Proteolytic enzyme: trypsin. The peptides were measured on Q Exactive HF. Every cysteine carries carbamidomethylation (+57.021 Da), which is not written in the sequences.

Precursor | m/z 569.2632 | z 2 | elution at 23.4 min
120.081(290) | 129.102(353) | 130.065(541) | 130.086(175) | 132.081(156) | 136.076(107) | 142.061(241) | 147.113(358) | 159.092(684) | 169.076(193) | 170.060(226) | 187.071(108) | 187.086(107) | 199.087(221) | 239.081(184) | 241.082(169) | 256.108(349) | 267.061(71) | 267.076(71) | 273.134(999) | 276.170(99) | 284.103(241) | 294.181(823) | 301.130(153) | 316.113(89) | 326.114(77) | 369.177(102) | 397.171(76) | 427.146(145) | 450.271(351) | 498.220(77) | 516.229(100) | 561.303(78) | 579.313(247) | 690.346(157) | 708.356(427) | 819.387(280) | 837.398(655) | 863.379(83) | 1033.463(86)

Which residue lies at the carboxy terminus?
Lysine, K.

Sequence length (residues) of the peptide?
Number of residues: 9.

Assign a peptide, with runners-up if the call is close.
NWEQ(+0.98)EGVFK
Confidence: secure

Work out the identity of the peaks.
imm F (120.08); y1-H2O (129.10); y1-NH3 (130.09); y1 (147.11); imm W (159.09); internal-EG (187.07); a2 (273.13); y2-H2O (276.17); b2-NH3 (284.10); y2 (294.18); b2 (301.13); internal-Q(+0.98)EG (316.11); y4 (450.27); y5-H2O (561.30); y5 (579.31); y6-H2O (690.35); y6 (708.36); y7-H2O (819.39); y7 (837.40)

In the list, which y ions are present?
y1, y2, y4, y5, y6 and y7.

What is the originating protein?
Mucin-5B (MUC5B, Q9HC84), residues 1578 to 1586.

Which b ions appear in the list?
b2.

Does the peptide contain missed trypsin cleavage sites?
The peptide contains none.